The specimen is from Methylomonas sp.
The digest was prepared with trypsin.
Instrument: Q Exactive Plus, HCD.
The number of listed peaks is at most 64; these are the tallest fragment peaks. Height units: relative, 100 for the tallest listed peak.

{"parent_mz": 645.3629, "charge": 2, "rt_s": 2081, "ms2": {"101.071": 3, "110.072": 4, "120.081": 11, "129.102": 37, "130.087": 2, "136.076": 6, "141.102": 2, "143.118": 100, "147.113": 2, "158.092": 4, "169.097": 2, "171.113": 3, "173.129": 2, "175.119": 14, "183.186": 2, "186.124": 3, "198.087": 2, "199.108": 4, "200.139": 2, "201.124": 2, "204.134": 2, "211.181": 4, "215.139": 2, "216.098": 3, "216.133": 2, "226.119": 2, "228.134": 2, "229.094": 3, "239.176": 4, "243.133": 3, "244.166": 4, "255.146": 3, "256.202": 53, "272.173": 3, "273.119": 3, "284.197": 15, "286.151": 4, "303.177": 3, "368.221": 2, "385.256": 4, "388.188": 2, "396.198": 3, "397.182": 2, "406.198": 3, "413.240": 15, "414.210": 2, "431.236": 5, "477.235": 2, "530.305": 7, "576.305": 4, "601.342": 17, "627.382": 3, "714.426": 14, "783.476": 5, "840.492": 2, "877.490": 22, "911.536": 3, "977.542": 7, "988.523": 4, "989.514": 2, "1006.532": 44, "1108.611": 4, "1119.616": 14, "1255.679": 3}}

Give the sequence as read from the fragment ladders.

At charge 2+, a precursor m/z of 645.3629 gives a neutral mass of 1288.711 Da.

Reading from the C-terminal end, the y series starts at water plus a proton (19.018):
y1 175.119: +156.101 = R
y2 303.177: +128.058 = Q
y3 431.236: +128.059 = Q
y4 530.305: +99.069 = V
y5 601.342: +71.037 = A
y6 714.426: +113.084 = L/I
y7 877.490: +163.064 = Y
y8 1006.532: +129.042 = E
y9 1119.616: +113.084 = L/I
Interval from the last y ion to the full peptide (MH+): 170.10 = L/I with the terminal +57.02

The b-ion series, read from the N-terminus, with a start of 1.007 (one proton):
b1 171.113: +170.106 = L/I with the terminal +57.02
b2 284.197: +113.084 = L/I
b3 413.240: +129.043 = E
b4 576.305: +163.065 = Y

We match the spectrum to [+57.0215]-ILEYLAVQQR, calculated mass 1288.714 Da. Note that the steps do not separate L from I.

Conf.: 0.85
Assigned peaks: {"immonium Q": 101.071, "immonium Y": 136.076, "a1": 143.118, "y1-NH3": 158.092, "b1": 171.113, "y1": 175.119, "internal VQ-CO": 200.139, "internal LE-CO": 215.139, "internal VQ": 228.134, "internal LE": 243.133, "a2": 256.202, "b2": 284.197, "y2-NH3": 286.151, "y2": 303.177, "internal LEY-H2O": 388.188, "internal LEY": 406.198, "b3": 413.240, "y3-NH3": 414.210, "y3": 431.236, "internal EYLA": 477.235, "y4": 530.305, "b4": 576.305, "y5": 601.342, "y6": 714.426, "y7": 877.490, "y8-H2O": 988.523, "y8-NH3": 989.514, "y8": 1006.532, "y9": 1119.616}